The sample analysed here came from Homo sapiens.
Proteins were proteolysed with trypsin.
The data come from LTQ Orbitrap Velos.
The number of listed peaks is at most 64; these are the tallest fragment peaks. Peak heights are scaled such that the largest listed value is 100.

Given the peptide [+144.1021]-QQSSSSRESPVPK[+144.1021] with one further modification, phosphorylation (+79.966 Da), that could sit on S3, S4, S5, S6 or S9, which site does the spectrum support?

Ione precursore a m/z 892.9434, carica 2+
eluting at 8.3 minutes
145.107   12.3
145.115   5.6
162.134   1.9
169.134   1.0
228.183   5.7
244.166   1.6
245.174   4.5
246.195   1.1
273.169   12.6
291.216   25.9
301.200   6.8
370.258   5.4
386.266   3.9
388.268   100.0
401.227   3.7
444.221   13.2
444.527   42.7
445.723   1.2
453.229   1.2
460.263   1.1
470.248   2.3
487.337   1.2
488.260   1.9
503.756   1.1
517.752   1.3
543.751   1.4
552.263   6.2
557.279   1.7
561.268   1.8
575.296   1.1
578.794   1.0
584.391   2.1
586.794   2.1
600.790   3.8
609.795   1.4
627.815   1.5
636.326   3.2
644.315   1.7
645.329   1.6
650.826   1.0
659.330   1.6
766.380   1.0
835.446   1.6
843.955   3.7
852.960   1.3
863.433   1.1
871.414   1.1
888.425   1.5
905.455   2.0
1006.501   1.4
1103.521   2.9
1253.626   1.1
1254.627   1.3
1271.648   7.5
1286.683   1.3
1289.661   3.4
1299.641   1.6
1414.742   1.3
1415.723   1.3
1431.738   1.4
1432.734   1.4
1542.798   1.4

Localized to S9: [+144.1021]-QQSSSSRES[+79.9663]PVPK[+144.1021]. Modification at S9 explains b7++ at 453.229, b8++ at 517.752 and b7 at 905.455; modification at S6 does not. b7++ at 453.229, b8++ at 517.752 and b7 at 905.455 can be explained by S9 but not by S5. The assignment to S9 agrees with b7++ at 453.229, b8++ at 517.752 and b7 at 905.455, while the assignment to S4 does not.

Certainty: 98%
Assignments:
388.268 → y2
291.216 → y1
273.169 → b1
145.107 → cleaved tag
552.263 → b9-H3PO4++
370.258 → y2-H2O
245.174 → a1
600.790 → b10-H3PO4++
843.955 → p-H3PO4++
401.227 → b2
1103.521 → b9-H3PO4
470.248 → b3-H2O
584.391 → y4
905.455 → b7
488.260 → b3
557.279 → b4-H2O
644.315 → b5-H2O
1299.641 → b11-H3PO4
888.425 → b7-NH3
1286.683 → y11-H3PO4
517.752 → b8++
1414.742 → y12-H3PO4
1415.723 → y12-H3PO4 M+1
453.229 → b7++
487.337 → y3
575.296 → b4
460.263 → a3